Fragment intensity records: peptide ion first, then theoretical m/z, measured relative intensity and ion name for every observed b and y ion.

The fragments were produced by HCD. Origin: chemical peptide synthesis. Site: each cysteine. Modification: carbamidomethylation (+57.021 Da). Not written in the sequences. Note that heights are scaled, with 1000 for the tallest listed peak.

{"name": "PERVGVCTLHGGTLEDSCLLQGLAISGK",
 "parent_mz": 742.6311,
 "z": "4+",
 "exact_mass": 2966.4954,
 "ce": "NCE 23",
 "m_z": [147.113, 204.134, 227.103, 270.150, 291.166, 387.229, 404.250, 443.771, 475.287, 493.258, 500.314, 536.272, 574.614, 580.329, 588.372, 603.625, 645.393, 656.968, 682.841, 690.361, 694.663, 732.358, 739.383, 773.452, 775.044, 794.051, 803.904, 855.425, 861.417, 886.536, 904.933, 914.474, 957.488, 984.949, 999.620, 1012.524, 1041.491, 1098.033, 1149.583, 1159.650, 1162.062, 1190.573, 1282.633],
 "I": [33, 119, 20, 14, 461, 75, 178, 134, 270, 22, 34, 70, 308, 27, 135, 211, 1000, 43, 22, 25, 83, 60, 136, 852, 41, 312, 213, 59, 322, 619, 273, 15, 19, 662, 174, 28, 854, 214, 24, 30, 24, 105, 60],
 "annotation": ["y1+", "y2+", "b2+", "b5++", "y3+", "y8++", "y4+", "y9++", "y5+", "b14+++", "y10++", "b15+++", "b16+++", "y11++", "y6+", "b17+++", "y7+", "b18+++", "b13++", "y20+++", "b19+++", "b20+++", "b14++", "y8+", "b21+++", "b22+++", "b15++", "b24+++", "b16++", "y9+", "b17++", "y26+++", "y27+++", "b18++", "y10+", "b9+", "b19++", "b20++", "b10+", "y11+", "b21++", "b22++", "b24++"]}

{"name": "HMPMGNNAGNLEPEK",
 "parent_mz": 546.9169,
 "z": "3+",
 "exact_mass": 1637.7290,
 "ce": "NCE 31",
 "m_z": [147.113, 187.108, 249.104, 269.107, 276.155, 277.614, 334.636, 366.159, 373.208, 391.657, 427.176, 486.243, 497.200, 502.251, 554.221, 569.250, 615.335, 668.264, 729.378, 782.307, 786.399, 853.344, 857.436, 971.479, 1024.409],
 "I": [146, 9, 8, 302, 58, 50, 11, 37, 1000, 200, 108, 9, 327, 134, 143, 31, 180, 333, 156, 362, 761, 15, 117, 15, 39],
 "annotation": ["y1+", "y3++", "b4++", "b2+", "y2+", "b5++", "b6++", "b3+", "y3+", "b7++", "b8++", "y9++", "b4+", "y4+", "b5+", "b11++", "y5+", "b6+", "y6+", "b7+", "y7+", "b8+", "y8+", "y9+", "b10+"]}

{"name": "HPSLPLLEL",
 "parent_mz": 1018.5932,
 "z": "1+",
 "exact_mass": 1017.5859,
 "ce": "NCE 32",
 "m_z": [235.119, 261.145, 322.151, 374.229, 435.235, 532.288, 584.365, 645.372, 697.449, 758.456, 881.534, 887.499],
 "I": [1000, 38, 112, 101, 331, 57, 630, 52, 219, 113, 200, 155],
 "annotation": ["b2+", "y2+", "b3+", "y3+", "b4+", "b5+", "y5+", "b6+", "y6+", "b7+", "y8+", "b8+"]}

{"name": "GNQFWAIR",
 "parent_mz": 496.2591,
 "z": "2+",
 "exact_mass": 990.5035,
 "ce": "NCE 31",
 "m_z": [172.072, 175.119, 273.163, 288.203, 300.130, 346.698, 359.240, 410.727, 447.199, 545.319, 633.278, 692.388, 704.315, 820.446],
 "I": [222, 288, 26, 167, 167, 9, 582, 7, 30, 1000, 12, 683, 6, 227],
 "annotation": ["b2+", "y1+", "y4++", "y2+", "b3+", "y5++", "y3+", "y6++", "b4+", "y4+", "b5+", "y5+", "b6+", "y6+"]}

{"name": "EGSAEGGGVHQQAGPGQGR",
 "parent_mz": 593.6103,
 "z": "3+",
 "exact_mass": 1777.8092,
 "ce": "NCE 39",
 "m_z": [175.119, 187.071, 232.140, 257.640, 274.103, 286.151, 321.670, 345.140, 360.199, 417.220, 449.728, 514.273, 518.258, 567.792, 571.295, 596.302, 624.813, 642.332, 653.324, 717.845, 753.364, 770.390, 796.880, 825.391, 898.449, 1035.508],
 "I": [100, 172, 165, 115, 149, 24, 17, 46, 51, 102, 35, 413, 761, 41, 717, 81, 191, 629, 1000, 377, 324, 713, 65, 33, 681, 337],
 "annotation": ["y1+", "b2+", "y2+", "y5++", "b3+", "y6++", "y7++", "b4+", "y3+", "y4+", "y9++", "y5+", "y10++", "y11++", "y6+", "y12++", "y13++", "y7+", "y14++", "y15++", "y16++", "y8+", "y17++", "y18++", "y9+", "y10+"]}

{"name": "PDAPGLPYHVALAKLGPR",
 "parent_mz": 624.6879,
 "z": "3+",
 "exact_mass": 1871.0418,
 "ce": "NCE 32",
 "m_z": [175.119, 213.087, 272.172, 284.124, 329.193, 381.177, 438.198, 442.277, 462.803, 474.732, 524.267, 531.333, 551.282, 559.785, 570.372, 612.864, 641.409, 661.391, 717.933, 746.443, 754.493, 794.970, 811.398, 825.531, 830.488, 888.002, 924.599, 1061.658, 1118.563, 1224.721, 1321.774],
 "I": [139, 861, 32, 529, 87, 29, 27, 78, 26, 115, 41, 164, 77, 38, 61, 37, 149, 750, 59, 234, 139, 1000, 77, 462, 229, 204, 213, 117, 16, 21, 189],
 "annotation": ["y1+", "b2+", "y2+", "b3+", "y3+", "b4+", "b5+", "y4+", "y9++", "b9++", "b10++", "y10++", "b6+", "b11++", "y5+", "y11++", "y6+", "y12++", "y13++", "y14++", "y7+", "y15++", "b8+", "y8+", "y16++", "y17++", "y9+", "y10+", "b11+", "y11+", "y12+"]}

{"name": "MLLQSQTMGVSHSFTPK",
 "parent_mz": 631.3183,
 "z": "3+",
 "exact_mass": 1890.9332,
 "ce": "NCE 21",
 "m_z": [147.113, 244.166, 245.132, 358.216, 402.206, 480.251, 486.274, 596.295, 660.324, 703.840, 767.870, 824.412, 880.954, 959.495],
 "I": [19, 26, 365, 95, 21, 30, 60, 26, 46, 423, 458, 1000, 188, 14],
 "annotation": ["y1+", "y2+", "b2+", "b3+", "y7++", "y9++", "b4+", "y11++", "y12++", "y13++", "y14++", "y15++", "y16++", "y9+"]}

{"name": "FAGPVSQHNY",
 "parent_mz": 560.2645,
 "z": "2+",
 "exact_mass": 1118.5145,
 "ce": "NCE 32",
 "m_z": [182.081, 219.113, 276.134, 296.124, 373.187, 422.701, 433.183, 451.212, 472.255, 486.730, 561.242, 648.274, 747.342, 824.405, 844.395, 901.416, 972.453],
 "I": [82, 670, 195, 138, 13, 511, 787, 190, 24, 19, 92, 1000, 363, 14, 293, 744, 258],
 "annotation": ["y1+", "b2+", "b3+", "y2+", "b4+", "y7++", "y3+", "y8++", "b5+", "y9++", "y4+", "y5+", "y6+", "b8+", "y7+", "y8+", "y9+"]}

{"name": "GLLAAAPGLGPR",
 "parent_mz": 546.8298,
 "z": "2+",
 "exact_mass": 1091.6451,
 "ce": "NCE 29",
 "m_z": [171.113, 175.119, 272.172, 284.197, 298.679, 329.193, 334.198, 355.234, 369.716, 405.235, 426.271, 442.277, 461.777, 497.308, 499.299, 594.361, 596.352, 651.382, 667.389, 738.426, 764.466, 809.463, 821.488, 922.547],
 "I": [173, 8, 11, 400, 80, 51, 21, 148, 2, 6, 117, 12, 36, 82, 28, 7, 1000, 4, 539, 881, 7, 760, 3, 115],
 "annotation": ["b2+", "y1+", "y2+", "b3+", "y6++", "y3+", "y7++", "b4+", "y8++", "y9++", "b5+", "y4+", "y10++", "b6+", "y5+", "b7+", "y6+", "b8+", "y7+", "y8+", "b9+", "y9+", "b10+", "y10+"]}

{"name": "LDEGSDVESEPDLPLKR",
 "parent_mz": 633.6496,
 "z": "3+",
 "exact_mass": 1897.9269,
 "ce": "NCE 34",
 "m_z": [175.119, 229.118, 257.179, 303.214, 313.721, 415.182, 416.298, 419.761, 513.351, 527.798, 592.320, 617.241, 626.435, 641.854, 699.367, 741.462, 742.883, 771.394, 835.915, 838.515, 845.352, 893.429, 967.557, 1054.589, 1183.632, 1282.700, 1397.727],
 "I": [221, 374, 47, 40, 47, 16, 32, 304, 494, 36, 81, 70, 621, 67, 35, 98, 39, 93, 54, 1000, 11, 88, 103, 297, 250, 42, 21],
 "annotation": ["y1+", "b2+", "y4++", "y2+", "y5++", "b4+", "y3+", "y7++", "y4+", "y9++", "y10++", "b6+", "y5+", "y11++", "y12++", "y6+", "y13++", "y14++", "y15++", "y7+", "b8+", "y16++", "y8+", "y9+", "y10+", "y11+", "y12+"]}

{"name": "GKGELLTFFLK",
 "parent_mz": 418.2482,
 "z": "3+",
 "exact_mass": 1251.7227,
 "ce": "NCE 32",
 "m_z": [147.113, 186.124, 204.136, 243.140, 260.197, 277.670, 328.194, 350.205, 372.188, 407.265, 485.272, 554.334, 598.356, 598.358, 655.381, 699.404, 768.465],
 "I": [614, 339, 15, 51, 847, 53, 26, 23, 352, 814, 921, 681, 191, 191, 1000, 54, 71],
 "annotation": ["y1+", "b2+", "y3++", "b5++", "y2+", "y4++", "y5++", "b7++", "b4+", "y3+", "b5+", "y4+", "b6+", "y10++", "y5+", "b7+", "y6+"]}